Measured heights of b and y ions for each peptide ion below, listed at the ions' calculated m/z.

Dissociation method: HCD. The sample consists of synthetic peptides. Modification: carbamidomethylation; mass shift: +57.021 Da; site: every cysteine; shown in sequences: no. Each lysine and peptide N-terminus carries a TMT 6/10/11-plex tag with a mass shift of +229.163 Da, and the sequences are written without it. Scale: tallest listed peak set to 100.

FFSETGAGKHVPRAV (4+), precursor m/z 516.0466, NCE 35
118.086 <2> <y1>
339.706 <7> <y6 2+>
345.224 <1> <y3>
345.892 <2> <y7 3+>
364.900 <3> <y8 3+>
377.239 <27> <b1>
388.579 <4> <y9 3+>
407.586 <10> <y10 3+>
441.268 <19> <y11 3+>
442.277 <66> <y4>
484.282 <2> <y12 3+>
507.614 <14> <b10 3+>
518.335 <5> <y7 2+>
524.307 <41> <b2>
540.636 <3> <b11 3+>
541.346 <17> <y5>
546.846 <44> <y8 2+>
582.364 <28> <y9 2+>
610.875 <100> <y10 2+>
661.399 <56> <y11 2+>
678.405 <15> <y6>
692.387 <17> <b9 2+>
725.920 <9> <y12 2+>
740.382 <43> <b4>
760.917 <3> <b10 2+>
769.436 <3> <y13 2+>
841.429 <4> <b5>
842.970 <2> <y14 2+>
898.451 <7> <b6>

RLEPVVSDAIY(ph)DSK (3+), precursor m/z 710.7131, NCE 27
314.703 <18> <b3 2+>
363.229 <1> <b4 2+>
376.276 <11> <y1>
386.271 <1> <b1>
412.763 <12> <b5 2+>
462.297 <33> <b6 2+>
463.308 <30> <y2>
467.728 <27> <y5 2+>
499.355 <1> <b2>
503.246 <14> <y6 2+>
505.813 <10> <b7 2+>
560.760 <2> <y7 2+>
563.327 <100> <b8 2+>
578.335 <26> <y3>
598.845 <64> <b9 2+>
604.276 <5> <y8 2+>
628.398 <12> <b3>
653.810 <2> <y9 2+>
655.388 <60> <b10 2+>
751.871 <14> <y11 2+>
776.902 <23> <b11 2+>
821.364 <47> <y4>
824.519 <4> <b5>
834.416 <22> <b12 2+>
872.934 <1> <y13 2+>
877.932 <3> <b13 2+>
923.588 <8> <b6>
934.448 <14> <y5>
1005.486 <22> <y6>
1010.620 <2> <b7>
1120.512 <3> <y7>
1125.646 <5> <b8>
1196.684 <7> <b9>
1207.545 <8> <y8>
1306.613 <2> <y9>
1502.734 <3> <y11>

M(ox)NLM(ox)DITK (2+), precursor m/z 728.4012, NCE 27
376.276 <31> <y1>
377.206 <24> <b1>
477.323 <25> <y2>
491.249 <10> <b2>
590.407 <100> <y3>
604.333 <14> <b3>
705.434 <17> <y4>
751.368 <5> <b4>
852.470 <10> <y5>
866.395 <35> <b5>
965.554 <5> <y6>
979.479 <5> <b6>
1079.597 <10> <y7>
1080.527 <6> <b7>

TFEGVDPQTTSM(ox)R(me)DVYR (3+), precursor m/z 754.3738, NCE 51
175.119 <100> <y1>
331.218 <76> <b1>
338.182 <24> <y2>
361.701 <4> <y5 2+>
437.251 <65> <y3>
478.286 <39> <b2>
552.278 <21> <y4>
607.329 <52> <b3>
664.350 <68> <b4>
692.338 <2> <y11 2+>
763.419 <11> <b5>
878.446 <30> <b6>
962.470 <2> <b15 2+>

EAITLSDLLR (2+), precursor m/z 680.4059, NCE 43
175.119 <100> <y1>
288.203 <10> <y2>
302.177 <2> <y5 2+>
359.213 <55> <b1>
401.287 <100> <y3>
430.250 <62> <b2>
516.314 <6> <y4>
543.334 <47> <b3>
603.346 <6> <y5>
644.382 <42> <b4>
716.430 <6> <y6>
757.466 <11> <b5>
817.478 <11> <y7>
844.498 <6> <b6>
930.562 <8> <y8>
959.525 <54> <b7>
1001.599 <18> <y9>
1072.609 <6> <b8>
1185.693 <5> <b9>

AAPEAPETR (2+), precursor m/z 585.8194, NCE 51
175.119 <80> <y1>
276.167 <99> <y2>
301.207 <100> <b1>
372.244 <91> <b2>
469.297 <7> <b3>
502.262 <15> <y4>
573.299 <32> <y5>
598.340 <71> <b4>
669.377 <18> <b5>
702.342 <3> <y6>
799.394 <6> <y7>
870.432 <3> <y8>

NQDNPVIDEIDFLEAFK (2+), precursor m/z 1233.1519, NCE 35
344.213 <18> <b1>
376.276 <47> <y1>
472.272 <17> <b2>
523.344 <34> <y2>
587.299 <100> <b3>
594.381 <41> <y3>
701.342 <67> <b4>
723.424 <25> <y4>
798.394 <16> <b5>
836.508 <16> <y5>
897.463 <37> <b6>
983.576 <41> <y6>
1010.547 <27> <b7>
1098.603 <18> <y7>
1125.574 <33> <b8>
1211.687 <11> <y8>
1254.616 <17> <b9>
1340.730 <24> <y9>
1367.700 <10> <b10>
1455.757 <24> <y10>
1482.727 <20> <b11>
1568.841 <12> <y11>
1629.796 <5> <b12>
1667.909 <3> <y12>
1742.880 <3> <b13>
1764.962 <16> <y13>
1871.922 <4> <b14>
1879.005 <11> <y14>
1994.032 <2> <y15>

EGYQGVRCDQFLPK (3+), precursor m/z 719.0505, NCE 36
237.168 <6> <y2 2+>
359.213 <13> <b1>
376.276 <21> <y1>
416.234 <4> <b2>
473.328 <100> <y2>
510.277 <7> <b7 2+>
579.298 <9> <b3>
586.413 <15> <y3>
590.293 <2> <b8 2+>
647.806 <60> <b9 2+>
707.356 <13> <b4>
711.835 <14> <b10 2+>
724.898 <3> <y10 2+>
733.481 <7> <y4>
764.378 <13> <b5>
785.370 <18> <b11 2+>
788.927 <3> <y11 2+>
841.912 <14> <b12 2+>
861.540 <15> <y5>
863.446 <13> <b6>
870.459 <2> <y12 2+>
898.969 <13> <y13 2+>
1136.597 <4> <y7>
1294.605 <5> <b9>
1569.732 <2> <b11>
1682.816 <5> <b12>

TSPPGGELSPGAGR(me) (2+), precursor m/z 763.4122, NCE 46
189.135 <51> <y1>
246.156 <7> <y2>
317.193 <4> <y3>
331.218 <100> <b1>
374.215 <16> <y4>
418.250 <72> <b2>
471.267 <54> <y5>
506.265 <6> <y11 2+>
515.303 <3> <b3>
554.791 <6> <y12 2+>
558.299 <26> <y6>
669.377 <6> <b5>
671.383 <24> <y7>
726.398 <14> <b6>
800.426 <3> <y8>
855.441 <34> <b7>
857.448 <8> <y9>
914.469 <20> <y10>
968.525 <5> <b8>
1011.522 <32> <y11>
1055.557 <3> <b9>
1108.575 <15> <y12>
1195.607 <7> <y13>

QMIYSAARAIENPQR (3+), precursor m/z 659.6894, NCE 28
175.119 <52> <y1>
358.229 <17> <b1>
400.230 <17> <y3>
489.269 <9> <b2>
514.273 <57> <y4>
527.791 <4> <y9 2+>
575.816 <27> <b8 2+>
602.353 <18> <b3>
606.826 <5> <y11 2+>
611.334 <12> <b9 2+>
643.316 <17> <y5>
667.876 <6> <b10 2+>
688.357 <12> <y12 2+>
732.398 <100> <b11 2+>
744.900 <7> <y13 2+>
756.400 <14> <y6>
765.417 <8> <b4>
789.419 <53> <b12 2+>
810.420 <21> <y14 2+>
827.437 <19> <y7>
852.449 <8> <b5>
901.975 <25> <b14 2+>
923.486 <4> <b6>